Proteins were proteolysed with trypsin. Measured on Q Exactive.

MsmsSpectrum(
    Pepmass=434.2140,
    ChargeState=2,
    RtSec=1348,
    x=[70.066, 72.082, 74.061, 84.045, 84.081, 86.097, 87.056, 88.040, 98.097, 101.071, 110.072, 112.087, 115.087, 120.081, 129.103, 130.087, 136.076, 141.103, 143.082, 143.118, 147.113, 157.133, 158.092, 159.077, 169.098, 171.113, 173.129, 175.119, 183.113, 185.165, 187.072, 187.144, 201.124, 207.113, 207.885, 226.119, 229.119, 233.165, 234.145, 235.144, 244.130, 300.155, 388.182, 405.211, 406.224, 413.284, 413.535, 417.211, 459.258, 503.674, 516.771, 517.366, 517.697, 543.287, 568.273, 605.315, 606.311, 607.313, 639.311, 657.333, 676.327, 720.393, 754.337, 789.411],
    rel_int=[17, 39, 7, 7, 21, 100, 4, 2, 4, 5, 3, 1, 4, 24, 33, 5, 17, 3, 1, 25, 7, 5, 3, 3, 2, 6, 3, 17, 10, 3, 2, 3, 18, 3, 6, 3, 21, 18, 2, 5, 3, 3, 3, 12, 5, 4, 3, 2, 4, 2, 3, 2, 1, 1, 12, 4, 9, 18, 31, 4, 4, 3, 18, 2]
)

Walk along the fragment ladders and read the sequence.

At charge 2+, a precursor m/z of 434.2140 gives a neutral mass of 866.413 Da.

The y series goes from the C-terminus, and its starting value is water plus a proton (19.018):
y1 175.119: +156.101 = R
y3 405.211: +230.092 = tentatively E + T, or M + V, order unknown
y4 568.273: +163.062 = Y
y5 639.311: +71.038 = A
y6 754.337: +115.026 = D
What remains between the final y ion and the whole peptide (MH+)? 113.08 = L/I

The b series goes from the N-terminus, and its starting value is a proton (1.007):
b2 229.119: +228.112 = tentatively D + L/I, or E + V, or M + P, order unknown
b3 300.155: +71.036 = A

Partial sequence: LDAY{230.092}R. I and L are not distinguished.

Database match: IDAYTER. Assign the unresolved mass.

230.092: TE, 230.090 by calculation
Calculated mass 866.413 Da; observed 866.413 Da.

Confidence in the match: confident, 98%
Ions assigned: 74.061: immonium T, 84.045: immonium E-H2O, 86.097: immonium L/I, 88.040: immonium D, 112.087: immonium R-NH3, 136.076: immonium Y, 158.092: y_1-NH3, 159.077: DA-CO internal, 175.119: y_1, 187.072: DA internal, 201.124: a_2, 229.119: b_2, 300.155: b_3, 388.182: y_3-NH3, 405.211: y_3, 568.273: y_4, 639.311: y_5, 754.337: y_6